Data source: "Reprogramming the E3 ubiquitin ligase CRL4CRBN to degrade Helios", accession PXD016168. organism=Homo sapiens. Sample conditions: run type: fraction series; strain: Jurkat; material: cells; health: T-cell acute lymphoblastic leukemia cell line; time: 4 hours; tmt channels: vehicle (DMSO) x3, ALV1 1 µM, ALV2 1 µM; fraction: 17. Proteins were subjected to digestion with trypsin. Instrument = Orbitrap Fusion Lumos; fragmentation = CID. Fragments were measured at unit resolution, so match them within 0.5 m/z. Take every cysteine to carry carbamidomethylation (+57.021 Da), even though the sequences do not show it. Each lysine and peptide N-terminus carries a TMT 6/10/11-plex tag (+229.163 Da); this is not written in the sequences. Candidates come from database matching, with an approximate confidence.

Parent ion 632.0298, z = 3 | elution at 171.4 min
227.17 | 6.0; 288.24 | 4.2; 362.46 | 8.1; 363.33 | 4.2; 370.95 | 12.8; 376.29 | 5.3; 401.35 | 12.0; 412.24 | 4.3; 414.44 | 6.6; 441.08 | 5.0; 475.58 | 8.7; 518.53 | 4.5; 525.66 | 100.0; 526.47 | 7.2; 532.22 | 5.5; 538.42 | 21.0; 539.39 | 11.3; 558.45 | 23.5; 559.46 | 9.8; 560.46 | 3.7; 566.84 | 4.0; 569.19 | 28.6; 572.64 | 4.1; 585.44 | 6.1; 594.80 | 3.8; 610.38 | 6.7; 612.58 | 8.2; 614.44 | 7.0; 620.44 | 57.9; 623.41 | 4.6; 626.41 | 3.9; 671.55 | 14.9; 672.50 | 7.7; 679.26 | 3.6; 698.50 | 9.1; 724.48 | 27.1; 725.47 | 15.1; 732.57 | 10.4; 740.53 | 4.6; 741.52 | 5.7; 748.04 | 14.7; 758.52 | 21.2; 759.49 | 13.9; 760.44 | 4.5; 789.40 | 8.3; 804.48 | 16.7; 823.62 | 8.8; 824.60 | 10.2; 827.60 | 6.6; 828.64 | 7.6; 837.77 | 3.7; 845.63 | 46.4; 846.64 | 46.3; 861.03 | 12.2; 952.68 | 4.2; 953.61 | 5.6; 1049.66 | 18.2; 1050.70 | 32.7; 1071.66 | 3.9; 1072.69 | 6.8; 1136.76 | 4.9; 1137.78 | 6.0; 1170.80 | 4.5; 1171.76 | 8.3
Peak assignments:
| m/z | ion |
|---|---|
| 288.24 | y2 +LR |
| 401.35 | y3 +L |
| 538.42 | y4 +H |
| 724.48 | y5 +W |
| 823.62 | y6 +V |
| 952.68 | y7 +E |
| 1049.66 | y8 +P |
| 525.66 | y8²⁺ |
| 1136.76 | y9 +S |
| 569.19 | y9²⁺ |
| 612.58 | y10²⁺ +S |
| 558.45 | b3 +LTN |
| 671.55 | b4 +L |
| 758.52 | b5 +S |
| 845.63 | b6 +S |
| 1071.66 | b8 +PE |
| 1170.80 | b9 +V |
| 740.53 | b5-H2O |
| 741.52 | b5-NH3 |
| 827.60 | b6-H2O |
| 559.46 | b3 13C |
| 672.50 | b4 13C |
| 725.47 | y5 13C |
Putative peptide: LTNLSSPEVWHLLR
Probability correct: 0.99
Modifications: only the fixed ones
Molecular formula: C84[13C]4H141N22[15N]O23
Monoisotopic mass: 1893.0675 Da
Precursor error: +0.0 ppm
Intensity explained: 49%
Backbone bonds with an ion: 10 of 13
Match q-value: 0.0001
Neutral mass: 1893.068 Da
Order not fixed by the main ion series: L1-N3, L13-R14